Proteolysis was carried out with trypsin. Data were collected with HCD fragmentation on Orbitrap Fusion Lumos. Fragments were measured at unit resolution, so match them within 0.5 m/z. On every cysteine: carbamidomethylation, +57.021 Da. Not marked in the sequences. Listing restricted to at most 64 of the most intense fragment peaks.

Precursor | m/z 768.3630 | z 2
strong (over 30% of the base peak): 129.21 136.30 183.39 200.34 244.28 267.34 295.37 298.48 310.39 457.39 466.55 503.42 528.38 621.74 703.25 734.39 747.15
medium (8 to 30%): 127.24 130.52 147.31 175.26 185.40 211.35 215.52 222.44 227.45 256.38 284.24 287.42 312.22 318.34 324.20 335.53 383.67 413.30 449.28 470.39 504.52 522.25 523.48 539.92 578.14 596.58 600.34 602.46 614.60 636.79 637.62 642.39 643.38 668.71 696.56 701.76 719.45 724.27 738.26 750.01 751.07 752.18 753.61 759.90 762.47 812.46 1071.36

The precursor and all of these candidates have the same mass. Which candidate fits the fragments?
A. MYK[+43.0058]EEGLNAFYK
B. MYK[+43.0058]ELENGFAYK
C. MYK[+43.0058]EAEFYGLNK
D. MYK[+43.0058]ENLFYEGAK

MYK[+43.0058]EEGLNAFYK, option A. Matched b and y ions per candidate: 13 for A, 9 for B, 5 for C and 5 for D.

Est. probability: 0.90
Fragment annotation: 129.21 = y1-H2O, 136.30 = imm(Y), 147.31 = y1, 267.34 = a2, 295.37 = b2, 310.39 = y2, 449.28 = b3-NH3, 457.39 = y3, 466.55 = b3, 528.38 = y4, 621.74 = y10++, 642.39 = y5, 696.56 = a5, 703.25 = y11++, 724.27 = b5, 812.46 = y7